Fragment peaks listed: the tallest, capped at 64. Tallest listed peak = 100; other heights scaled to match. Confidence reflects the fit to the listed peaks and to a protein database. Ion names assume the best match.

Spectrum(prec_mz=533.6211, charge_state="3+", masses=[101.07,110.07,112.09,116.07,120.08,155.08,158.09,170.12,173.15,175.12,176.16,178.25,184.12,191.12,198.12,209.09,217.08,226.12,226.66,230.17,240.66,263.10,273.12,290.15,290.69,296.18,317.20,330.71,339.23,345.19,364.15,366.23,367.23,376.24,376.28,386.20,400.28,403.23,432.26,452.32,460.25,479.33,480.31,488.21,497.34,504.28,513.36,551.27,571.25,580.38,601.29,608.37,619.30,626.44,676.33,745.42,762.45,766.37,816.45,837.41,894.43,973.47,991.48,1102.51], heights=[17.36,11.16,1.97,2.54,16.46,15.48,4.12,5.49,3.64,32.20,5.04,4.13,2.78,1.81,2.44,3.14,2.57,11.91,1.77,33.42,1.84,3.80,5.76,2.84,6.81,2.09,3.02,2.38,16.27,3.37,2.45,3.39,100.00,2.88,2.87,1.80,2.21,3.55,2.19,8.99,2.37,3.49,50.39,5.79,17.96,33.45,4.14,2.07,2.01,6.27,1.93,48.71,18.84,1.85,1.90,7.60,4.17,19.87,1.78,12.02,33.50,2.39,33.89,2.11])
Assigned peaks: 101.07 immonium Q, 110.07 immonium H, 112.09 immonium R-NH3, 120.08 immonium F, 155.08 internal PG, 158.09 y1-NH3, 175.12 y1, 184.12 b1^2, 198.12 internal QP-CO, 217.08 internal DT, 226.12 internal QP, 230.17 cleaved tag, 240.66 b2^2, 263.10 internal FD, 273.12 y2-NH3, 290.15 y2, 296.18 b3-NH3^2, 339.23 a1, 364.15 internal FDT, 367.23 b1, 386.20 y3-NH3, 403.23 y3, 452.32 a2, 480.31 b2, 488.21 internal PGAFD, 504.28 y4, 551.27 y10-H2O^2, 580.38 a3, 601.29 y5-H2O, 608.37 b3, 619.30 y5, 745.42 b5-NH3, 762.45 b5, 766.37 y6, 816.45 b6-NH3, 837.41 y7, 894.43 y8, 973.47 y9-H2O, 991.48 y9, 1102.51 y10-NH3
Peptide call: [TMT6plex]-HIQPGAFDTLDR - confident
Mods: a TMT 6/10/11-plex tag on the N-terminus | Chemical formula: C68[13C]4H112N19[15N]O21 | Monoisotopic mass: 1597.8415 Da | Matched intensity: 87% | Bonds covered: 11 of 11 | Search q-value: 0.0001 | Protein: Vasorin (VASN, Q6EMK4) | Position in protein: 138-149 | Neutral mass: 1597.841 Da | Order not shown by the fragments: none

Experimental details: Organism(s): Homo sapiens. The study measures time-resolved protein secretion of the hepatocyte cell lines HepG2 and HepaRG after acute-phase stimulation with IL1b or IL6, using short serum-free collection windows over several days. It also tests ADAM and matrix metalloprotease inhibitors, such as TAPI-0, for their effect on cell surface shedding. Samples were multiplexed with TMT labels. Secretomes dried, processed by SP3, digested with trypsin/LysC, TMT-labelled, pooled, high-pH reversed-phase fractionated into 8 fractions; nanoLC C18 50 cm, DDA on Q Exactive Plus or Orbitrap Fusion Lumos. Experimental condition: material: secretome (cell culture supernatant). The protein sample was treated with trypsin for digestion.